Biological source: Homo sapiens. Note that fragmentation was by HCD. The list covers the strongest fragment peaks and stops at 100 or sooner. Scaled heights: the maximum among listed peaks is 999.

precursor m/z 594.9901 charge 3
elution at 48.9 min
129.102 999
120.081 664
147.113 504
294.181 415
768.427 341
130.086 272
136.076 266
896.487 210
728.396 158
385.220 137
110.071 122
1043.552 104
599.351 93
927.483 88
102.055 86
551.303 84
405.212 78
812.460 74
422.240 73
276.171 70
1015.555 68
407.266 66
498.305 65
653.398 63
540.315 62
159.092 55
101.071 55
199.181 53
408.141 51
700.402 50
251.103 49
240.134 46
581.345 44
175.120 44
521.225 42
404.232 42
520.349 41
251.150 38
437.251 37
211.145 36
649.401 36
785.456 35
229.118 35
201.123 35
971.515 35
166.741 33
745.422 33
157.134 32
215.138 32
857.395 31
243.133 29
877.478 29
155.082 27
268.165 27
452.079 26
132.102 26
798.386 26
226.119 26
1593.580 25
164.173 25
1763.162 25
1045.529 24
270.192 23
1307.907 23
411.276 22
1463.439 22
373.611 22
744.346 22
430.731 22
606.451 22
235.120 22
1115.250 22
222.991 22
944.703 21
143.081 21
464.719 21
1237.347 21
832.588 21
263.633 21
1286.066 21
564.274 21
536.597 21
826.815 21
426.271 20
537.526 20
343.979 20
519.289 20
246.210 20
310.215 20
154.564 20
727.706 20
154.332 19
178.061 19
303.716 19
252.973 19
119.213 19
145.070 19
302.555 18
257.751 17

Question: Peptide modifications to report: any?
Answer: No, none to report.

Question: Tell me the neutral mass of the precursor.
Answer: First m/z − 1.00728, then × 3: 1781.948 Da.

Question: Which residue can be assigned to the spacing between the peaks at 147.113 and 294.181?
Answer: The distance between the peaks is 147.068, which fits the residue mass of phenylalanine (F), 147.068.

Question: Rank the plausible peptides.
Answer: RLDLTEKDYEILFK
Est. probability: 0.99

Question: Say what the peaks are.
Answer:
y1-H2O 129.102
imm. F 120.081
y1 147.113
y2 294.181
y1-NH3 130.086
imm. Y 136.076
b6 728.396
b3 385.220
b5 599.351
y7 927.483
imm. E 102.055
y6 812.460
y2-H2O 276.171
y3 407.266
b4 498.305
int DYE 408.141
a6 700.402
b5-H2O 581.345
int DYEI 521.225
y4 520.349
int LD 229.118
int LD-CO 201.123
b8 971.515
int LT 215.138
int EI 243.133
b2 270.192
y8-H2O++ 519.289

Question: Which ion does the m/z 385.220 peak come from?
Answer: mz=385.220; ion=b3; description=the first 3 residues (RLD), charge 1+